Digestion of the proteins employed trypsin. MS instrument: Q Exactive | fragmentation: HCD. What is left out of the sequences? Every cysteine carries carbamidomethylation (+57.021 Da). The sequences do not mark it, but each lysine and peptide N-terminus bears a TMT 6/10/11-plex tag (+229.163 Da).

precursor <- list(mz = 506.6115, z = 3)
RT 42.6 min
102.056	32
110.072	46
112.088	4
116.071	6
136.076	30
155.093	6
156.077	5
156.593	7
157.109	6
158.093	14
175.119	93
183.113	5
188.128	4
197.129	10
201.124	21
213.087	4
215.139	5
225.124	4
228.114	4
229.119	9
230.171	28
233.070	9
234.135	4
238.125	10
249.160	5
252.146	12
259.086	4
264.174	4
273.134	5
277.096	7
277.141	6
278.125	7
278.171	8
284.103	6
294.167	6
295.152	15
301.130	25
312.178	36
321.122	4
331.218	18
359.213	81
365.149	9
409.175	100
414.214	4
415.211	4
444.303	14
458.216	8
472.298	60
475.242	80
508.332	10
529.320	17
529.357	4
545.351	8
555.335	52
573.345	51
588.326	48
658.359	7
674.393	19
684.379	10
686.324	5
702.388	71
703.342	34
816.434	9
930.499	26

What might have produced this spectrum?
ELTELDIYHR
Chance of being right: 0.99
Could also be: n/a

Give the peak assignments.
  175.119 y1
  312.178 y2
  156.593 y2(2+)
  475.242 y3
  238.125 y3(2+)
  588.326 y4
  816.434 y6
  359.213 b1
  472.298 b2
  573.345 b3
  702.388 b4
  930.499 b6
  157.109 y1-18
  158.093 y1-17
  294.167 y2-18
  295.152 y2-17
  458.216 y3-17
  686.324 y5-17
  555.335 b3-18
  684.379 b4-18
  331.218 a1
  444.303 a2
  545.351 a3
  674.393 a4
  197.129 LT-18 internal
  201.124 LD-28 internal
  215.139 LT internal
  229.119 LD internal
  273.134 YH-28 internal
  301.130 YH internal
  414.214 IYH internal
  102.056 Imm-E
  110.072 Imm-H
  112.088 Imm-R-17
  136.076 Imm-Y
  230.171 intact tag

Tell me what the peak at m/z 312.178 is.
m/z 312.178 is y2: the last 2 residues (HR), charge 1+.